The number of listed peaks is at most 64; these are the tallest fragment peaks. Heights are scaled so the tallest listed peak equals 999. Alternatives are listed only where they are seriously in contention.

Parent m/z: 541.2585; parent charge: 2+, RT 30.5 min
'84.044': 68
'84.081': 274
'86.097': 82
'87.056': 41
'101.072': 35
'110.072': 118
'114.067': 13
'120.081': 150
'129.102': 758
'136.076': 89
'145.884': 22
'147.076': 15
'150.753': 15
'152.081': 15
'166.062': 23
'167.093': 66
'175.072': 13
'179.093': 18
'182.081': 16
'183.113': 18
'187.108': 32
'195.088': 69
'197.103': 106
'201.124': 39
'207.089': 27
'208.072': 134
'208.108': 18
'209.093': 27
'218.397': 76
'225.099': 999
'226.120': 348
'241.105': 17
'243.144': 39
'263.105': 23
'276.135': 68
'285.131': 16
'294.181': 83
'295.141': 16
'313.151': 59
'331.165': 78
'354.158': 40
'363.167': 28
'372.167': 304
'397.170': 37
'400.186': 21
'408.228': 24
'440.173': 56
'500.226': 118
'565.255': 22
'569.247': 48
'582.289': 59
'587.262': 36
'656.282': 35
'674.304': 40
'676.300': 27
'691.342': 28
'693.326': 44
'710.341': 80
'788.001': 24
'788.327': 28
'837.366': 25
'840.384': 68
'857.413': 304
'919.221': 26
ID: SHFQSSNKF
Probability: 99%
Other candidates: n/a
Modifications: none
Formula: C48H68N14O15
Calculated mass: 1080.4989 Da
Error: +3.3 ppm
Explained intensity: 58%
Cleavages seen: 6 of 8
Order not shown by the fragments: S1-H2, K8-F9
Fragment annotation: 225.099 -> b2, 372.167 -> b3, 857.413 -> y7, 84.081 -> K-NH3 immonium, 120.081 -> F immonium, 500.226 -> b4, 110.072 -> H immonium, 197.103 -> a2, 294.181 -> y2, 710.341 -> y6, 276.135 -> int. FQ, 840.384 -> y7-NH3, 84.044 -> Q-NH3 immonium, 582.289 -> y5, 569.247 -> b5-H2O, 693.326 -> y6-NH3, 87.056 -> N immonium, 354.158 -> b3-H2O, 243.144 -> int. NK, 587.262 -> b5, 101.072 -> Q immonium, 656.282 -> b6-H2O, 363.167 -> int. FQS, 788.327 -> b7, 207.089 -> b2-H2O, 408.228 -> y3, 565.255 -> y5-NH3, 285.131 -> b5-H2O 2+, 147.076 -> int. SS-CO, 175.072 -> int. SS

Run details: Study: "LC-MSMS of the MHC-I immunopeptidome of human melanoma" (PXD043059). organism=Homo sapiens. The sample: extract: MHC class I immunoprecipitated peptides. The peptides were not produced by a protease digestion step. Which instrument? orbitrap.